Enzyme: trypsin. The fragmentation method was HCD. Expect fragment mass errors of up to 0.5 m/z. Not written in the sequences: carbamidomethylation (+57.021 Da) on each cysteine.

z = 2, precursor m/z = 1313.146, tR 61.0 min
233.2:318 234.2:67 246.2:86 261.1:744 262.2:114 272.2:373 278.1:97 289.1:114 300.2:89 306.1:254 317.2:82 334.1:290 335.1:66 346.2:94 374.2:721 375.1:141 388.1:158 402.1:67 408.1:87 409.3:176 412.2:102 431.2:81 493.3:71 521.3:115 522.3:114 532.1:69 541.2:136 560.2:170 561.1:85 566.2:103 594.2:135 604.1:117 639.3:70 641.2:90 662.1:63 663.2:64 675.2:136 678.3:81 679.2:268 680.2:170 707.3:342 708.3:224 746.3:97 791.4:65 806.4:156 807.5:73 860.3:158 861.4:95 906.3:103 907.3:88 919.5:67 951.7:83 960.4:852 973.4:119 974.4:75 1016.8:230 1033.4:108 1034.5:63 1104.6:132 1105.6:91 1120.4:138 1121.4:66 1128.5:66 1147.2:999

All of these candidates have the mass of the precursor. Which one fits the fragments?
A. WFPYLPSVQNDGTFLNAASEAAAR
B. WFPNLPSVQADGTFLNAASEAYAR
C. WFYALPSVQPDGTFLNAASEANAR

Candidate A. The counts of b and y ions that match are 15 for A, 4 for B and 6 for C.

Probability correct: 99%
Labelled peaks:
246.2,y2 +AR
317.2,y3 +A
388.1,y4 +A
604.1,y6 +SE
675.2,y7 +A
746.3,y8 +A
860.3,y9 +N
973.4,y10 +L
1120.4,y11 +F
960.4,y19 2+
334.1,b2 +WF
431.2,b3 +P
594.2,b4 +Y
707.3,b5 +L
306.1,a2
566.2,a4
679.2,a5
861.4,y9 13C
974.4,y10 13C
1121.4,y11 13C